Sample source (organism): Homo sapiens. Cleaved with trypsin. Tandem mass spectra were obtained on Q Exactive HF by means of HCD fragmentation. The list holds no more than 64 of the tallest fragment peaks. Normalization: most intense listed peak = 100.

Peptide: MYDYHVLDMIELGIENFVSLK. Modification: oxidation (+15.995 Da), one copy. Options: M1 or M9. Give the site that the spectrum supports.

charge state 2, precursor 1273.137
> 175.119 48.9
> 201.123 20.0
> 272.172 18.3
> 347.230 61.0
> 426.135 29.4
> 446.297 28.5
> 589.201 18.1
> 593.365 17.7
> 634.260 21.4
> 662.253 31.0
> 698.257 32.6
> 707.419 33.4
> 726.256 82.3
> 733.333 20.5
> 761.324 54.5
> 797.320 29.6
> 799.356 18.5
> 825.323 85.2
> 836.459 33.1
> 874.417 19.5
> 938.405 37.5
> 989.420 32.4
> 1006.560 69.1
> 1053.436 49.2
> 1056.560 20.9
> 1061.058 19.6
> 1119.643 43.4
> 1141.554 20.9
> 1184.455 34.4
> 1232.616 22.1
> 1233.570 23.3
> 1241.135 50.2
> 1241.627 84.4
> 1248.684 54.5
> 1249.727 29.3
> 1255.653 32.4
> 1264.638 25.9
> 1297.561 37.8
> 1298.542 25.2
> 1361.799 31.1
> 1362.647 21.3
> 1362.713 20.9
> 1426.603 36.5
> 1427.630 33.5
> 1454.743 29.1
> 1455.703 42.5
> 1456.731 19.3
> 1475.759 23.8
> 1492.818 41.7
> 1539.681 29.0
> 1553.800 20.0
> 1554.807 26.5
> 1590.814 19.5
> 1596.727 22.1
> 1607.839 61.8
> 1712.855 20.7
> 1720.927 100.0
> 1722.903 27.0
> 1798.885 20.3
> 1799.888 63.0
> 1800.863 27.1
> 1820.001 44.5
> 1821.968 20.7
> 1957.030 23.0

The residue carrying it is M1: M(ox)YDYHVLDMIELGIENFVSLK. The site that agrees with b5 at 726.256, b6 at 825.323 and y15 at 1720.927 is M1 and not M9.

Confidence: strong
What each peak is: int. SL (201.123); y3 (347.230); b3 (426.135); y4 (446.297); b4 (589.201); y5 (593.365); b5-CH4SO (662.253); a5 (698.257); y6 (707.419); b5 (726.256); b6-CH4SO (761.324); b6 (825.323); y7 (836.459); b7-CH4SO (874.417); b7 (938.405); y9 (1006.560); b8 (1053.436); y10 (1119.643); b10-CH4SO (1233.570); y11 (1248.684); b10 (1297.561); b11 (1426.603); y13 (1492.818); b12 (1539.681); y14-NH3 (1590.814); b13 (1596.727); y14 (1607.839); y15 (1720.927); y16 (1820.001); y17 (1957.030)